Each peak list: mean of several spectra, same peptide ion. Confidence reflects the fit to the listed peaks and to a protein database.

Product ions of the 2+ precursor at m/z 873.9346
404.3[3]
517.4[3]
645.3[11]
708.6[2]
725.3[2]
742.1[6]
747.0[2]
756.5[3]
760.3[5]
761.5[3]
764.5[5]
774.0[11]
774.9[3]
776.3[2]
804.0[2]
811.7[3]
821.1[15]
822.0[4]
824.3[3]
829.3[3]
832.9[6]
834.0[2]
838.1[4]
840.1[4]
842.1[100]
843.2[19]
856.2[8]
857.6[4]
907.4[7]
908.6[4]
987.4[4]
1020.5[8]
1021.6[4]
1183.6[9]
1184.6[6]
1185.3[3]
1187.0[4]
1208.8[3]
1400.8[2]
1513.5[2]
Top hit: AEM(+15.99)SEYLFDKLGLSK [0.99]
Modifications: oxidation on M3 | Monoisotopic mass: 1745.8546 Da | Order taken from the database: A1-E2, M3-E5, G12-L13, S14-K15
What each peak is: y4 (404.3); y5 (517.4); y6 (645.3); y7 (760.3); y13²⁺ (774.0); y14-H2O²⁺ (829.3); b7 (840.1); y8 (907.4); y8 M+1 (908.6); b8 (987.4); y9 (1020.5); y9 M+1 (1021.6); y10 (1183.6); y10 M+1 (1184.6); b13 (1513.5)

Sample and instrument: Species sampled: Escherichia coli. Ion dissociation was performed by CID. Low-resolution MS/MS; allow 0.5 m/z on fragment masses.